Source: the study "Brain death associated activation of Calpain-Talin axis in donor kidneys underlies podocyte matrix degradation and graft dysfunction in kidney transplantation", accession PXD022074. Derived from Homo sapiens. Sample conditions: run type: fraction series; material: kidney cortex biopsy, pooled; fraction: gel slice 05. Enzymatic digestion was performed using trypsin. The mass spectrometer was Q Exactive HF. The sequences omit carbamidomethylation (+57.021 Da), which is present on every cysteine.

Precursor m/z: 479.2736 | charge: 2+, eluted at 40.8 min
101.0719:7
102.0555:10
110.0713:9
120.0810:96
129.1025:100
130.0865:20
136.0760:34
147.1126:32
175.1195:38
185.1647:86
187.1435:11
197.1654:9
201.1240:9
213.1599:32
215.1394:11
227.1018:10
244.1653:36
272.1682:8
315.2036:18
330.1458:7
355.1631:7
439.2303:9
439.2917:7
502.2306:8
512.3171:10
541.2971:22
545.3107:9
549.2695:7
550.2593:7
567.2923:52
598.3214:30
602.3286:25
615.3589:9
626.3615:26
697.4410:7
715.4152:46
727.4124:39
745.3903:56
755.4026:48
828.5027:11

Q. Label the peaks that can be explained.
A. 147.11 [y1], 244.17 [y2], 315.20 [y3], 541.30 [y5], 598.32 [y6], 745.39 [y7], 213.16 [b2], 129.10 [y1-H2O], 130.09 [y1-NH3], 185.16 [a2], 227.10 [internal PE], 355.16 [internal GPEA], 102.06 [imm E], 120.08 [imm F]

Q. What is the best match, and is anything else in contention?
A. VLFGPEAPK 99%

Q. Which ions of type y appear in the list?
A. y1, y2, y3, y5, y6 and y7.

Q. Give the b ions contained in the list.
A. b2.

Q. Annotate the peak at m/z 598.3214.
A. m/z 598.3214, ion y6, the last 6 residues (GPEAPK), charge 1+.